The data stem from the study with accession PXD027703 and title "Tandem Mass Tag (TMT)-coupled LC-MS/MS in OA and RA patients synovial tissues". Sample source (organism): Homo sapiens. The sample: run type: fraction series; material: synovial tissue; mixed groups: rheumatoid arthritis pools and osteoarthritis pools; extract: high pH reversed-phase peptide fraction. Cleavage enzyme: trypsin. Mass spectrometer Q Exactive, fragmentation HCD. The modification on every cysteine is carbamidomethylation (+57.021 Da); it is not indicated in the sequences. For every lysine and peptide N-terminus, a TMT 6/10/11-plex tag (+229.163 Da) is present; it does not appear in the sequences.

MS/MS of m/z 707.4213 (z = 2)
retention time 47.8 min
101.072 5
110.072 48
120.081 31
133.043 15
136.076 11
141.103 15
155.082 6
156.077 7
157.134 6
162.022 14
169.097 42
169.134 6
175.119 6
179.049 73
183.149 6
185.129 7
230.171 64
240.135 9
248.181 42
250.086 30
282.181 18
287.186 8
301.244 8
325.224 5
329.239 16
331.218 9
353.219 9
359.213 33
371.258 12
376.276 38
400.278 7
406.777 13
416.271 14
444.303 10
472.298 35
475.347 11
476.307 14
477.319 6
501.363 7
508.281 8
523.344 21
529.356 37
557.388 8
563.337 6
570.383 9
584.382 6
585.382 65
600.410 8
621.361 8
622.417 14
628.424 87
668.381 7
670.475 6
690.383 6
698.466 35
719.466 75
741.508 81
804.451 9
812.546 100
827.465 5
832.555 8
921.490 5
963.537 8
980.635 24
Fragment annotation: C(cam) immonium (133.04) | y(1) (179.05) | whole tag (230.17) | int APA (240.14) | y(2) (250.09) | int LAP (282.18) | a(1) (301.24) | b(1) (329.24) | int LAPA (353.22) | b(2) (416.27) | a(3) (501.36) | b(3) (529.36) | b(4) (628.42) | b(5) (741.51) | b(6) (812.55) | b(8) (980.64)
Sequence: VSLVLAPALAAC [confident, 99%]
Theoretical neutral mass: 1412.8264 Da | Precursor mass error: +1.2 ppm | Intensity explained: 44% | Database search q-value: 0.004 | Source protein: Thymidine phosphorylase (TYMP, P19971) | Species: Homo sapiens | Precursor neutral mass: 1412.828 Da | Specificity: one end was not made by the enzyme | Residues whose order the peaks leave open: P7-A8, L9-A10